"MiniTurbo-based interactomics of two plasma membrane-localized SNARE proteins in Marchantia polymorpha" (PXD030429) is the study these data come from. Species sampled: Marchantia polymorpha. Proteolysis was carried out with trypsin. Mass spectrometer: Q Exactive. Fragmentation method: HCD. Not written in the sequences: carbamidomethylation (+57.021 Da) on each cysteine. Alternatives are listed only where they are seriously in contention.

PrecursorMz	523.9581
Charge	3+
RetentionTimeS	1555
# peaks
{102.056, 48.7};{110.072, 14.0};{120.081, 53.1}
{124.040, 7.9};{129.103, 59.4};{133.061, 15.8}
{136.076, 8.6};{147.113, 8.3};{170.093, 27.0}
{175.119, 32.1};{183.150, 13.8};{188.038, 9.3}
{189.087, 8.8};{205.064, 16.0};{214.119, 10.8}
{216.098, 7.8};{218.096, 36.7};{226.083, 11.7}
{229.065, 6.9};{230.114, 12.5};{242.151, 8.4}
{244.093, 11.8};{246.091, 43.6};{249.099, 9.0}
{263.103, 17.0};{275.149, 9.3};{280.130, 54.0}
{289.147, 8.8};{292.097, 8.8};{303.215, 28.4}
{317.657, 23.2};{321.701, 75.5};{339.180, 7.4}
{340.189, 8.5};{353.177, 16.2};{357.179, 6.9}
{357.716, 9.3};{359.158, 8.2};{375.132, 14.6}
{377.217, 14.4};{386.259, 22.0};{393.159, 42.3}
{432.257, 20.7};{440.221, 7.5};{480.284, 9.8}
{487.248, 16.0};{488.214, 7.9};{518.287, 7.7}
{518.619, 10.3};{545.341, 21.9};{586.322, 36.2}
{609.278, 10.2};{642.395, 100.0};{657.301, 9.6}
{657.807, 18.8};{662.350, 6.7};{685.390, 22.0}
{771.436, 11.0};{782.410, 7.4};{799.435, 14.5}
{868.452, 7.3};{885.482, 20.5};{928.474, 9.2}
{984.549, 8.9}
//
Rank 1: KTQEVVNEPLEKR
Est. probability: 99%
Other candidates: -
Modified residues: none | Formula: C67H116N20O23 | Calculated monoisotopic mass: 1568.8522 Da | Precursor error: +0.2 ppm | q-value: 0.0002 | Stretches of unproven order: K1-E4
Annotated peaks:
m/z 642.395: y5
m/z 321.701: y5++
m/z 102.056: imm. E
m/z 586.322: b5
m/z 175.119: y1
m/z 303.215: y2
m/z 685.390: b6
m/z 545.341: y4
m/z 432.257: y3
m/z 885.482: y7
m/z 487.248: b4
m/z 799.435: b7
m/z 377.217: y6-H2O++
m/z 771.436: y6
m/z 518.619: parent-NH3+++ M+1
m/z 928.474: b8
m/z 984.549: y8
m/z 340.189: EPL internal
m/z 359.158: TQE internal
m/z 518.287: parent-NH3+++
m/z 782.410: b7-NH3
m/z 868.452: y7-NH3
m/z 357.179: QEV internal
m/z 662.350: y11-NH3++